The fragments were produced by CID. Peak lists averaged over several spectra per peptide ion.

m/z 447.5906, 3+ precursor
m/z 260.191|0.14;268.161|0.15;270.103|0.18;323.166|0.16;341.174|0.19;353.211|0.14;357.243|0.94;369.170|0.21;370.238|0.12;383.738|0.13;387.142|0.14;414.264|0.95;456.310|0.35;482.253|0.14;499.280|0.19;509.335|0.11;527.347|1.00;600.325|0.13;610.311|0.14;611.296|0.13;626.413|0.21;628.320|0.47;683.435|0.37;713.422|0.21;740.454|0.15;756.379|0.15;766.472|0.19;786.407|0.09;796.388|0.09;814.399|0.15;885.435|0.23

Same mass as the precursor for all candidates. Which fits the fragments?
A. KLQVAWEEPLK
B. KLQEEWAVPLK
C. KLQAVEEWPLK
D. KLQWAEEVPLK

B; KLQEEWAVPLK.

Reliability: 0.99
Annotated peaks: y2 260.191, y3 357.243, y4 456.310, y5 527.347, y6 713.422, b3 370.238, b4 499.280, b5 628.320, b6 814.399, b7 885.435, b3-NH3 353.211, b4-NH3 482.253, b5-H2O 610.311, b5-NH3 611.296, b6-H2O 796.388, a5 600.325, a6 786.407, internal AVP 268.161, internal QEE 387.142